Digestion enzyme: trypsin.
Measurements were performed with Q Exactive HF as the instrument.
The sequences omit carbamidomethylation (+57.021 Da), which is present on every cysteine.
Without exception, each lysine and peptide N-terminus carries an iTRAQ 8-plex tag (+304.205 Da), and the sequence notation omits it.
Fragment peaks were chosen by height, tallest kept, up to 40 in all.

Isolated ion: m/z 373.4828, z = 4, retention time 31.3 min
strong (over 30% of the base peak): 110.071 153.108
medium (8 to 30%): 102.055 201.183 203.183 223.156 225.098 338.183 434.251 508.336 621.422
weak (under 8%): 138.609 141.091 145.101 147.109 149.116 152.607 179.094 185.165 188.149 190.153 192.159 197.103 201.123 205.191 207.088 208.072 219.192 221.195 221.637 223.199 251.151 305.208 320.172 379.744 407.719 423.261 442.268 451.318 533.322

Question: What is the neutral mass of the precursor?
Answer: First m/z − 1.00728, then × 4: 1489.902 Da.

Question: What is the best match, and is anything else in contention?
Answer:
1) EVISHIGK	99%

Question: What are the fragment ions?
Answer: 102.06 (imm(E)); 110.07 (imm(H)); 320.17 (internal-ISH-H2O); 338.18 (internal-ISH); 379.74 (y4++); 423.26 (y5++); 434.25 (b1); 451.32 (y1); 508.34 (y2); 533.32 (b2); 621.42 (y3)

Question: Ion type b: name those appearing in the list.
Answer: b1 and b2.